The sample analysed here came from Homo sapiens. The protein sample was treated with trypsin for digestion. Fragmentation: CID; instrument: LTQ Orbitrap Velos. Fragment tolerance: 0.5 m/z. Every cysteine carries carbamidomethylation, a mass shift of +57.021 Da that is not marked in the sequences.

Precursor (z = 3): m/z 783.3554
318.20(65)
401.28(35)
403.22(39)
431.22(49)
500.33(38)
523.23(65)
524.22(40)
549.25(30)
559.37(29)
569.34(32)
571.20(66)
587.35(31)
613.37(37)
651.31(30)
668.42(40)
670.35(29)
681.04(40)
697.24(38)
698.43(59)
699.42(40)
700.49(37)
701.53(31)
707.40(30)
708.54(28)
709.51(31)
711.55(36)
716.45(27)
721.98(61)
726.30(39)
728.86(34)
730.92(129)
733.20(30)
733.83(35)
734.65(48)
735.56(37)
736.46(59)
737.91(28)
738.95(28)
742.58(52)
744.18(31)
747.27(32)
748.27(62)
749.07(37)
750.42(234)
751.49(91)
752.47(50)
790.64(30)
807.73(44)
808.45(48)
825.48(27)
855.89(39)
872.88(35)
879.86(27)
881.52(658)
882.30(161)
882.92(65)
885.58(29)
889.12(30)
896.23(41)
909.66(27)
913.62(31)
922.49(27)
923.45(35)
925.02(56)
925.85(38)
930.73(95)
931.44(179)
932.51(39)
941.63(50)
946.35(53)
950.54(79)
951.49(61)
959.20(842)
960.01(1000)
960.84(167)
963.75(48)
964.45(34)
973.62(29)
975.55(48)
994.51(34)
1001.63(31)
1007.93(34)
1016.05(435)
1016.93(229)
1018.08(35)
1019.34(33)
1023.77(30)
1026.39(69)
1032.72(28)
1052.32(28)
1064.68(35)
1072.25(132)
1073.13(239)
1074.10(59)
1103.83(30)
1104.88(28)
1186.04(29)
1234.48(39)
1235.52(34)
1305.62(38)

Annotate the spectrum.
b(3) 318.20, y(3) 401.28, b(4) 431.22, y(4) 500.33, b(6) 587.35, y(14)++ 750.42, y(16)++ 881.52, y(17)++ 930.73, y(8) 946.35, y(18)++ 959.20, y(19)++ 1016.05, y(20)++ 1072.25, y(11) 1234.48, y(11) isotope 1235.52, y(12) 1305.62

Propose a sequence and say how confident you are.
{"GM(ox)LLGVFDGHAGCACSQAVSER(+10)": "99%"}